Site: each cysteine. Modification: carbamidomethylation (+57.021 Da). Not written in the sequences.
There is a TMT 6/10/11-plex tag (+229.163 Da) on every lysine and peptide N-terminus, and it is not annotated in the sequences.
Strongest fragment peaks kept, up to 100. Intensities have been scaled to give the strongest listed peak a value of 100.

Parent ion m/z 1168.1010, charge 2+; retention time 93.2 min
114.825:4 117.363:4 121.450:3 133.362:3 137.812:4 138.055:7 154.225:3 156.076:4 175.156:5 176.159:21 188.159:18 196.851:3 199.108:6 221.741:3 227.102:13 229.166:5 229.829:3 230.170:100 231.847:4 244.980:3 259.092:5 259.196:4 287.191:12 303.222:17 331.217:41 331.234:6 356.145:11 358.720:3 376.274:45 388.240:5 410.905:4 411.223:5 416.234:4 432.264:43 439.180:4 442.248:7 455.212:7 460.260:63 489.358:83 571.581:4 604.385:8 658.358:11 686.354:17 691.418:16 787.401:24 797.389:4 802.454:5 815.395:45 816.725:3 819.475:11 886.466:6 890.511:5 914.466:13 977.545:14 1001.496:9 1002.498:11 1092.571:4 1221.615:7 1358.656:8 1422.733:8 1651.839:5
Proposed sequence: TEPEEVSIEDSAQSDLK (high, 99%)
Calculated mass: 2334.1844 Da; Precursor error: +1.3 ppm; Explained intensity: 80%; Cleavages seen: 15 of 16; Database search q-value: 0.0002; Precursor neutral mass: 2334.187 Da
Fragment matches: 230.17 is whole tag, 489.36 is y2, 460.26 is b2, 815.40 is b5, 376.27 is y1, 432.26 is a2, 331.22 is b1, 787.40 is a5, 686.35 is b4, 303.22 is a1, 691.42 is y4, 977.55 is y7, 914.47 is b6, 227.10 is EP internal, 356.15 is EPE internal, 658.36 is a4, 1002.50 is b7 13C, 819.48 is y5, 1001.50 is b7, 604.39 is y3, 1358.66 is b10, 1221.62 is y9, 455.21 is PEEV internal, 442.25 is b2-H2O, 886.47 is a6, 199.11 is EP-CO internal, 890.51 is y6, 802.45 is y5-NH3, 259.09 is EE internal, 1092.57 is y8, 797.39 is b5-H2O

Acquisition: Sample organism: Homo sapiens. The digesting enzyme was trypsin. The instrument in this experiment was Q Exactive.